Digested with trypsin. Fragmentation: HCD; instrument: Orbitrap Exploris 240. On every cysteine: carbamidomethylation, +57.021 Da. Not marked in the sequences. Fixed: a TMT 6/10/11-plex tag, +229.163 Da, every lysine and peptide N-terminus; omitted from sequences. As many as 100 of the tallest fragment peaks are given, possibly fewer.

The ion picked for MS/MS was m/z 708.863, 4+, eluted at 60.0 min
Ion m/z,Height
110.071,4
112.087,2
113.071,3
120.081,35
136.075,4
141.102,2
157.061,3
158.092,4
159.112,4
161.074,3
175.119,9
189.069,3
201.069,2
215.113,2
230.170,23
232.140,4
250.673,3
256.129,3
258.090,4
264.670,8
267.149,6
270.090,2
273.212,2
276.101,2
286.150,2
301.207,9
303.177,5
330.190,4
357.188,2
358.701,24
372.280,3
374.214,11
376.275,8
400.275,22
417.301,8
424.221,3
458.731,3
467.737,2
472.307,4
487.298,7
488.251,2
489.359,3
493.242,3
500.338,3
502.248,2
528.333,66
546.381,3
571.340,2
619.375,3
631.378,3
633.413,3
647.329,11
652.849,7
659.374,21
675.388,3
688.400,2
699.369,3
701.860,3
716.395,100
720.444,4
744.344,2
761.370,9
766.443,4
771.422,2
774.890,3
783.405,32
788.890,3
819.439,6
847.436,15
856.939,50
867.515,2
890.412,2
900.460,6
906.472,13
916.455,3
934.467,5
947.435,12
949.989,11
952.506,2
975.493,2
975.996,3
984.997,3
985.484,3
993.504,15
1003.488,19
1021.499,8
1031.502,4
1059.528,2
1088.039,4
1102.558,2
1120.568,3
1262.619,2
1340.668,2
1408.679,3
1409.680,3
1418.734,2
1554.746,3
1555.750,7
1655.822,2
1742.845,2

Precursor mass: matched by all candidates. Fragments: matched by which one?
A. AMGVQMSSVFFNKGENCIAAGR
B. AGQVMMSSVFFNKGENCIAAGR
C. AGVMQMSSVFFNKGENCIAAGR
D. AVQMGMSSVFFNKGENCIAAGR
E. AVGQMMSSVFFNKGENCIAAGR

D

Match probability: 99%
Fragment annotation: b5 (716.395); b3 (528.333); y13^2 (856.939); imm. F (120.081); y12^2 (783.405); tag ion (230.170); b2 (400.275); b4 (659.374); b8-18 (1003.488); y16^2 (993.504); b6 (847.436); y14^2 (906.472); y9 (947.435); y4 (374.214); y15^2 (949.989); y6 (647.329); b1 (301.207); y7 (761.370); y1 (175.119); b8 (1021.499); y10^2 (652.849); y5 (487.298); a6 (819.439); b7 (934.467); y3 (303.177); internal GMS-18 (258.090); y2 (232.140); internal FFNK (766.443); internal NK (472.307); y1-17 (158.092); a4 (631.378); y16-17^2 (984.997); b7-18 (916.455); a3 (500.338); b5-17 (699.369); internal MG (189.069); internal FNK (619.375); y12-17^2 (774.890); a2 (372.280); internal MG-28 (161.074); b9 (1120.568); imm. R-17 (112.087); y8 (890.412); y7-17 (744.344); a1 (273.212); y4-17 (357.188); b9-18 (1102.558); y3-17 (286.150); internal GMS (276.101); y2-17 (215.113); y11 (1418.734); a5 (688.400)